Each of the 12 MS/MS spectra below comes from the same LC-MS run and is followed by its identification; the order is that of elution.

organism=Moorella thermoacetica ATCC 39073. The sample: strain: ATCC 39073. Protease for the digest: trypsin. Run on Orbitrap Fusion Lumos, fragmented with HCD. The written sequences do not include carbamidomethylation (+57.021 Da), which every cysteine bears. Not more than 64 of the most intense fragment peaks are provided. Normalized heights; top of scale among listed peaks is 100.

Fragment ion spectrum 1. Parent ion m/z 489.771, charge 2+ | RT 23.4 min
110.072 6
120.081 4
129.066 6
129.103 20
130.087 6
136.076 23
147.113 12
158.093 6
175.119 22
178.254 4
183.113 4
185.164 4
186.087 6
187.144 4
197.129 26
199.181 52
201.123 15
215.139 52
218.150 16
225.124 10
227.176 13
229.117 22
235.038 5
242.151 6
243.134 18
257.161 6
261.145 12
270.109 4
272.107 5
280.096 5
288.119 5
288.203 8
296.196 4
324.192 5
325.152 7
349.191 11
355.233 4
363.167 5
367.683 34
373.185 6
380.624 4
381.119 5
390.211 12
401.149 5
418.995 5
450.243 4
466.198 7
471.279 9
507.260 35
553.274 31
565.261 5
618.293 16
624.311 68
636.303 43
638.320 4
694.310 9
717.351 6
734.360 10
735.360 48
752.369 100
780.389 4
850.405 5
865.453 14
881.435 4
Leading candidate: LLQAYQSR (0.99)
Formula: C43H71N13O13; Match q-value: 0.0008; Order not fixed by the main ion series: Q6-S7
What each peak is: 752.369 is y6 | 624.311 is y5 | 199.181 is a2 | 367.683 is y6-H2O^2+ | 553.274 is y4 | 136.076 is imm(Y) | 175.119 is y1 | 865.453 is y7 | 227.176 is b2 | 390.211 is y3 | 734.360 is y6-H2O | 242.151 is LQ internal | 373.185 is y3-NH3 | 158.093 is y1-NH3 | 363.167 is QAY internal | 355.233 is b3

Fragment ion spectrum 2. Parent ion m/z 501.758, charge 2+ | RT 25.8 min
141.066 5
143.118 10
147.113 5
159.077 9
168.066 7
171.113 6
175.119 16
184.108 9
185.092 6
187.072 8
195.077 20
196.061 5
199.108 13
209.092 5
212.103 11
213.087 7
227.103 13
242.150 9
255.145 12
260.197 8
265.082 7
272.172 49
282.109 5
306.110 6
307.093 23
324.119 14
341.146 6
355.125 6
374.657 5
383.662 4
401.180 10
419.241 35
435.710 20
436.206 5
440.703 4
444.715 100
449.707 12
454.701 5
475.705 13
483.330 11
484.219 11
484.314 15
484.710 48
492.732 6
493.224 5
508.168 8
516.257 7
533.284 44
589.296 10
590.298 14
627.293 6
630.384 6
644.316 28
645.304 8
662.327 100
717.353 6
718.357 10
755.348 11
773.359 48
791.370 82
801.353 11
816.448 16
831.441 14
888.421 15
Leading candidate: GEGELQEIK (0.90)
Formula: C42H71N11O17; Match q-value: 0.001; Order not fixed by the main ion series: G1-E2, G3-E4, L5-E7
What each peak is: 816.448 is y7 | 159.077 is a2 | 260.197 is y2 | 187.072 is b2 | 630.384 is y5 | 355.125 is b4-H2O | 147.113 is y1
Another precursor seems to contribute: NPEENFPR [z=2] - 175.119 is y1 | 212.103 is b2 | 272.172 is y2 | 341.146 is b3 | 419.241 is y3 | 533.284 is y4 | 662.327 is y5 | 791.370 is y6 | 888.421 is y7

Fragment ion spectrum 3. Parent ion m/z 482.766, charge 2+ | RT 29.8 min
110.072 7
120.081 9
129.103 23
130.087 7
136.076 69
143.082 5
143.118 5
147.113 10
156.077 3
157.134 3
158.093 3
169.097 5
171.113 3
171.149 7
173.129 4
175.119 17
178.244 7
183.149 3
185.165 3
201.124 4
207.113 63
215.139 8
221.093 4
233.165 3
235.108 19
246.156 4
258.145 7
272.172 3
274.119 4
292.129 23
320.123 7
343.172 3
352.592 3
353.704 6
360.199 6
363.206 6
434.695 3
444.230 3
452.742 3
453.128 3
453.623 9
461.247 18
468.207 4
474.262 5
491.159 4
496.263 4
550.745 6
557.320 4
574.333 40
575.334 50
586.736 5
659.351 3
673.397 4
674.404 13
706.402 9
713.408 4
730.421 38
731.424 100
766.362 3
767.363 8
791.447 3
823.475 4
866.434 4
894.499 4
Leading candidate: AYGVLTNAR (0.99)
Formula: C42H69N13O13; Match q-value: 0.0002; Order not fixed by the main ion series: A1-Y2
What each peak is: 136.076 is imm(Y) | 207.113 is a2 | 574.333 is y5 | 730.421 is y7 | 292.129 is b3 | 235.108 is b2 | 461.247 is y4 | 175.119 is y1 | 215.139 is LT internal | 360.199 is y3 | 221.093 is YG internal | 246.156 is y2 | 673.397 is y6 | 274.119 is b3-H2O | 343.172 is y3-NH3 | 158.093 is y1-NH3

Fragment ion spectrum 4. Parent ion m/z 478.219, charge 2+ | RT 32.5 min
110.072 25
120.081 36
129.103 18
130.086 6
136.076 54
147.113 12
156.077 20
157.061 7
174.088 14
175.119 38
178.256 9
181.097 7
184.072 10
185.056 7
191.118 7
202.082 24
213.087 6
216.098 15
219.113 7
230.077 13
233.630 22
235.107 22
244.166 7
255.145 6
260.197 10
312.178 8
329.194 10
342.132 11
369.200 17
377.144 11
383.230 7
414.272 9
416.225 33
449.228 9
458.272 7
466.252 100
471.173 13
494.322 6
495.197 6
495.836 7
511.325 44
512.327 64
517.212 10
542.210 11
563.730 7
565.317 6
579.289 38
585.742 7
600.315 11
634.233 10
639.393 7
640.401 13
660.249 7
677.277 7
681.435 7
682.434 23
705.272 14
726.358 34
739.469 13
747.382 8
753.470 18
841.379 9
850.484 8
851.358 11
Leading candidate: NDFYSGPR (0.99)
Formula: C42H58N12O14; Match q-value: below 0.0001; Order not fixed by the main ion series: G6-P7
What each peak is: 136.076 is imm(Y) | 579.289 is y5 | 175.119 is y1 | 120.081 is imm(F) | 726.358 is y6 | 416.225 is y4 | 202.082 is a2 | 230.077 is b2 | 377.144 is b3 | 329.194 is y3 | 841.379 is y7 | 255.145 is y2-NH3
Another precursor seems to contribute: APDEEYYVPGHR [z=3] - 312.178 is y2 | 369.200 is y3 | 466.252 is y4 | 542.210 is b5 | 565.317 is y5 | 705.272 is b6

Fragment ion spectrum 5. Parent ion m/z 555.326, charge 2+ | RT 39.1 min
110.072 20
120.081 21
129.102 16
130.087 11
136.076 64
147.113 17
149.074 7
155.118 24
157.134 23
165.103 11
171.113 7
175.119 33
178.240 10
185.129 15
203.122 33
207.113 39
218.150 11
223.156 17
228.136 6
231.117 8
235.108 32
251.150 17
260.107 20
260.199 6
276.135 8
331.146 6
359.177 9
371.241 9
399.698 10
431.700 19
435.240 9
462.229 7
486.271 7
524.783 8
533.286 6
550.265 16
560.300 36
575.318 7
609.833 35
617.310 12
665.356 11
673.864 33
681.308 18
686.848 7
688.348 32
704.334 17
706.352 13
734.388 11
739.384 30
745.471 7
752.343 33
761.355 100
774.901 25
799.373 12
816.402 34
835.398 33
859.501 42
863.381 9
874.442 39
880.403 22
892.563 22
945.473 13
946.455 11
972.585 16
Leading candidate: HLNLVASISR (0.90)
Formula: C48H84N16O14; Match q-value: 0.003; Order not fixed by the main ion series: N3-S9
What each peak is: 859.501 is y8 | 175.119 is y1 | 110.072 is imm(H) | 223.156 is a2 | 251.150 is b2 | 972.585 is y9
Another precursor seems to contribute: VMQAMDLM[+15.9949]R [z=2] - 231.117 is b2 | 359.177 is b3 | 435.240 is y3 | 550.265 is y4 | 681.308 is y5 | 752.343 is y6 | 880.403 is y7

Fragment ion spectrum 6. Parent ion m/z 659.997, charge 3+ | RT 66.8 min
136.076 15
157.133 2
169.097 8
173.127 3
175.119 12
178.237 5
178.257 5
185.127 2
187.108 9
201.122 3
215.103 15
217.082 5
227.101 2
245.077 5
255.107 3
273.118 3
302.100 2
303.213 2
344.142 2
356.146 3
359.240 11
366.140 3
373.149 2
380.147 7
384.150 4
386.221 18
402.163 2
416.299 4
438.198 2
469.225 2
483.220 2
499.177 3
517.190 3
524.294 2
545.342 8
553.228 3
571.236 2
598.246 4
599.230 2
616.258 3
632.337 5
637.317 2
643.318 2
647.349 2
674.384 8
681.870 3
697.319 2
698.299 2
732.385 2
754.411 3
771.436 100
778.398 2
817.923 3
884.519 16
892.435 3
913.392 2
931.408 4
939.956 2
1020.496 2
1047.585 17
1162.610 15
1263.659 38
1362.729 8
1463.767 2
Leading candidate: VDEGNTVTDYLPEEIKR (0.99)
Formula: C85H136N22O32; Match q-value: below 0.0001; Order not fixed by the main ion series: G4-N5
What each peak is: 771.436 is y6 | 1263.659 is y10 | 386.221 is y6^2+ | 1047.585 is y8 | 884.519 is y7 | 136.076 is imm(Y) | 215.103 is b2 | 1162.610 is y9 | 175.119 is y1 | 187.108 is a2 | 1362.729 is y11 | 545.342 is y4 | 674.384 is y5 | 380.147 is TDY internal | 217.082 is TD internal | 632.337 is y10^2+ | 245.077 is DE internal | 931.408 is b9 | 598.246 is b6-H2O | 416.299 is y3 | 616.258 is b6 | 754.411 is y6-NH3 | 681.870 is y11^2+ | 817.923 is y14^2+ | 173.127 is TV-CO internal | 273.118 is GNT internal | 255.107 is GNT-H2O internal | 356.146 is PEE internal | 201.122 is TV internal | 698.299 is b7-NH3 | 344.142 is b3 | 913.392 is b9-H2O | 303.213 is y2 | 599.230 is b6-NH3 | 524.294 is y8^2+ | 732.385 is y12^2+ | 402.163 is EGNT internal | 227.101 is PE internal | 302.100 is DEG internal | 1463.767 is y12 | 939.956 is y16^2+ | 697.319 is b7-H2O

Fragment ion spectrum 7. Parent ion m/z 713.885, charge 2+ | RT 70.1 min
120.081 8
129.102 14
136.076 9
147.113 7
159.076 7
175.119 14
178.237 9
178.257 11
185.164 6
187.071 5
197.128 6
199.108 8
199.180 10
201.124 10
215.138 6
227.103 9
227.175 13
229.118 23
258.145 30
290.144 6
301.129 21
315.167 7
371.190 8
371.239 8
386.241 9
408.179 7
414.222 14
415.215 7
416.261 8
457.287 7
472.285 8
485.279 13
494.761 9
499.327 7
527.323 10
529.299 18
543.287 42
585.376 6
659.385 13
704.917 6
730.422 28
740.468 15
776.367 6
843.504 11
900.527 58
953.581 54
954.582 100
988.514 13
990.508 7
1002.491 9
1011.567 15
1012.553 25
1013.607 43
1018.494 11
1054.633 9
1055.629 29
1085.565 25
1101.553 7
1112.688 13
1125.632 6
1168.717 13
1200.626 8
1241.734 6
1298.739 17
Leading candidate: VEIPPESMLGVQK (0.90)
Formula: C63H107N15O20S; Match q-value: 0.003; Order not fixed by the main ion series: V1-E2, P5-Q12
What each peak is: 543.287 is y10^2+ | 258.145 is y2-NH3 | 1085.565 is y10 | 229.118 is b2 | 129.102 is y1-H2O | 988.514 is y9 | 527.323 is y5-NH3 | 201.124 is a2 | 494.761 is y9^2+ | 147.113 is y1
Another precursor seems to contribute: TGVLTPTAVLTPVR [z=2] - 159.076 is b2 | 175.119 is y1 | 371.239 is y3 | 472.285 is y4 | 585.376 is y5 | 953.581 is y9 | 1054.633 is y10

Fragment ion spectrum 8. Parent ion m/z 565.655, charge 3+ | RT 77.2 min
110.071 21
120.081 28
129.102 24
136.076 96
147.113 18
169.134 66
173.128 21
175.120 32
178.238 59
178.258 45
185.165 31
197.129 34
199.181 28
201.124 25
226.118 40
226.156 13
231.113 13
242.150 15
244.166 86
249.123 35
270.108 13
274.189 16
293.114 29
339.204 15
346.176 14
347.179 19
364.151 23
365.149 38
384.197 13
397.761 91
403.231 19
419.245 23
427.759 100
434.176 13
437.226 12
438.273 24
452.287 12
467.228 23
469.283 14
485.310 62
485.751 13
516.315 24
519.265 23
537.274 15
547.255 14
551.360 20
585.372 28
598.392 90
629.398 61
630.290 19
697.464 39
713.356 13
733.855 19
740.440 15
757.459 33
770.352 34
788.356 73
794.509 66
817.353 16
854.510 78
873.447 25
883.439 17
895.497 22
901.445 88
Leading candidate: SIEHYTGLPVLGALPK (0.99)
Formula: C79H127N19O22; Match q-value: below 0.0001; Order not fixed by the main ion series: S1-I2, E3-H4, T6-G7, G12-L14
What each peak is: 136.076 is imm(Y) | 397.761 is y8^2+ | 598.392 is y6 | 901.445 is b8 | 244.166 is y2 | 788.356 is b7 | 794.509 is y8 | 169.134 is PV-CO internal | 485.310 is y5 | 697.464 is y7 | 770.352 is b7-H2O | 197.129 is PV internal | 201.124 is b2 | 873.447 is a8 | 438.273 is PVLGA internal | 129.102 is y1-H2O | 467.228 is b4 | 110.071 is imm(H) | 173.128 is a2 | 551.360 is PVLGAL internal | 630.290 is b5 | 147.113 is y1 | 883.439 is b8-H2O | 242.150 is LGA internal | 339.204 is GALP internal | 226.156 is y2-H2O
Another precursor seems to contribute: EFPQLIEVR [z=2] - 175.120 is y1 | 274.189 is y2 | 403.231 is y3 | 516.315 is y4 | 629.398 is y5 | 757.459 is y6 | 854.510 is y7

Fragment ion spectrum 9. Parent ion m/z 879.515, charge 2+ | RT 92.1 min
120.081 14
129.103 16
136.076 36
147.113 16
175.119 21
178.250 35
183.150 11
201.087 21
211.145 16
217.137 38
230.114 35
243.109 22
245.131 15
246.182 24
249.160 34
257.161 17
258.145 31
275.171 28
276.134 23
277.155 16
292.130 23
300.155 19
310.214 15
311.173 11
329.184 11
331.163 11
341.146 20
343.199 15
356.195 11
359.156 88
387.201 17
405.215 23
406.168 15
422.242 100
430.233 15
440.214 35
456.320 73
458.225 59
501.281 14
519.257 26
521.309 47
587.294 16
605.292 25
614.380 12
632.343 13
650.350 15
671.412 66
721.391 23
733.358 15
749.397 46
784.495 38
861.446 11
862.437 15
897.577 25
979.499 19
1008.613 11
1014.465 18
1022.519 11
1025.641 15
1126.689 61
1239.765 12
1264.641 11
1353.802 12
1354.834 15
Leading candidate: IYQNITQLIGGTPIVK (0.99)
Formula: C81H136N20O23; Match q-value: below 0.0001; Order not fixed by the main ion series: I1-Y2, G11-T12, P13-I14
What each peak is: 456.320 is y4 | 671.412 is y7 | 1126.689 is y11 | 784.495 is y8 | 136.076 is imm(Y) | 249.160 is a2 | 519.257 is b4 | 897.577 is y9 | 246.182 is y2 | 405.215 is b3 | 387.201 is b3-H2O | 147.113 is y1 | 277.155 is b2 | 129.103 is y1-H2O | 1025.641 is y10 | 343.199 is ITQ internal | 310.214 is PIV internal | 632.343 is b5 | 1353.802 is y13 | 614.380 is y6 | 1239.765 is y12 | 356.195 is QNI internal | 329.184 is NIT internal | 311.173 is NIT-H2O internal | 861.446 is b7 | 1008.613 is y10-NH3

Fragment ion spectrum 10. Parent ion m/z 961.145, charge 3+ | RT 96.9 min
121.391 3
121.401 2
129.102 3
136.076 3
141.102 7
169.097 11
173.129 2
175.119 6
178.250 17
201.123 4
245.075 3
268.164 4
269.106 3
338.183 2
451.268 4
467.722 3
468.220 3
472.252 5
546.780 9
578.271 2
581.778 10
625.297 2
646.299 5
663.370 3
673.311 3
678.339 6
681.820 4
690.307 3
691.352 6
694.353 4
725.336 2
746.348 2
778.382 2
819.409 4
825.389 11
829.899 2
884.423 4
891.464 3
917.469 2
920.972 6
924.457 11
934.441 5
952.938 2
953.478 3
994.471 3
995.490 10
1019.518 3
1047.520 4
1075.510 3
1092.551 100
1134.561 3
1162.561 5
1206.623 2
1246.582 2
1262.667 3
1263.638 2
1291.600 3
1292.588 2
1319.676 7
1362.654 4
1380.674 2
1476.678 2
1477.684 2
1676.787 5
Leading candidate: LSPAGSQHIQDLDEAGGIPAVMNELYR (0.99)
Formula: C124H197N35O42S; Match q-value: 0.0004; Order not fixed by the main ion series: L1-S2, P3-H8, L12-D13, N23-E24
What each peak is: 1092.551 is y9 | 825.389 is y6 | 169.097 is PA internal | 924.457 is y7 | 995.490 is y8 | 546.780 is y9^2+ | 1319.676 is y12 | 141.102 is PA-CO internal | 175.119 is y1 | 1676.787 is b17 | 694.353 is y5 | 1362.654 is b13 | 201.123 is b2 | 268.164 is GIP internal | 451.268 is y3 | 1134.561 is b11 | 673.311 is b13-NH3^2+ | 245.075 is DE internal | 1262.667 is y11 | 136.076 is imm(Y) | 1019.518 is b10 | 1075.510 is y9-NH3 | 891.464 is b9 | 173.129 is a2 | 778.382 is b8 | 338.183 is y2 | 1263.638 is b25-H2O^2+ | 829.899 is b17-H2O^2+ | 746.348 is b14^2+ | 578.271 is PAGSQH internal

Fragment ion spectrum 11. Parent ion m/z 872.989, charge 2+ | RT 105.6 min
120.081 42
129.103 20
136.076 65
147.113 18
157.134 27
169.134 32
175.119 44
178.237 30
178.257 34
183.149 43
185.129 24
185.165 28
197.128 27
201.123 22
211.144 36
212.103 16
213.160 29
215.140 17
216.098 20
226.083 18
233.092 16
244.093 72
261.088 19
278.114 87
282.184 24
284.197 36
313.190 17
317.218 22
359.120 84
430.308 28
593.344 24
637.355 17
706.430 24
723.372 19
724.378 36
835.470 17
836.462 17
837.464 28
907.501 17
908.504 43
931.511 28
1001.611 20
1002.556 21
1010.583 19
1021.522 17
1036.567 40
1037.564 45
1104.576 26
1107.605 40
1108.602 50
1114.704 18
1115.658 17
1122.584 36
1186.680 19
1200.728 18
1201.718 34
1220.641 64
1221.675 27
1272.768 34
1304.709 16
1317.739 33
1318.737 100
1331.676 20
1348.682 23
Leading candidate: VIAIQGNFDDALTLVR (0.90)
Formula: C78H129N21O24; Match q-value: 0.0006; Source protein: Threonine synthase (Moth_1306, Q2RIX0); Position in protein: 126-141; Order not fixed by the main ion series: V1-I2, G6-V15
What each peak is: 1220.641 is y11 | 175.119 is y1 | 120.081 is imm(F) | 284.197 is b3 | 213.160 is b2 | 185.165 is a2 | 1348.682 is y12

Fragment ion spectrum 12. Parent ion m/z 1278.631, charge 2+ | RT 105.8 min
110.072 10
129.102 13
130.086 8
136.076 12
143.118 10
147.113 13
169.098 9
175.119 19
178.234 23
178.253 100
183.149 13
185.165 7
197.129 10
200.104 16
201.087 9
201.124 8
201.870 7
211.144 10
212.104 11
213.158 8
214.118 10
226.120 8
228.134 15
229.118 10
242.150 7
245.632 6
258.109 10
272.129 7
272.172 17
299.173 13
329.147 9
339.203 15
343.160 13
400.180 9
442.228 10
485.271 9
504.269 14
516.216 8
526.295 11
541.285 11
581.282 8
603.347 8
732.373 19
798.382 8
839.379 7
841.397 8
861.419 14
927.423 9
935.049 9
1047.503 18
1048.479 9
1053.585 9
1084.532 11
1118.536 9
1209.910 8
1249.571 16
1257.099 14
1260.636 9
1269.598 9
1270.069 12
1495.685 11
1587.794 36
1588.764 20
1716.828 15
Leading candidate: AAAEGINNVEPIQMAWEEVDLEK (0.90)
Formula: C111H174N28O39S; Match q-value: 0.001; Order not fixed by the main ion series: I6-V9, P11-Q13, D20-E22
What each peak is: 1587.794 is y13 | 732.373 is y6 | 1047.503 is y8 | 1249.571 is y10 | 339.203 is PIQ internal | 1716.828 is y14 | 861.419 is y7 | 504.269 is y4 | 129.102 is y1-H2O | 343.160 is b4 | 147.113 is y1 | 258.109 is AEG internal | 214.118 is b3 | 1118.536 is y9 | 1269.598 is parent-H2O^2+ | 329.147 is AAEG internal | 400.180 is b5 | 603.347 is y5 | 130.086 is y1-NH3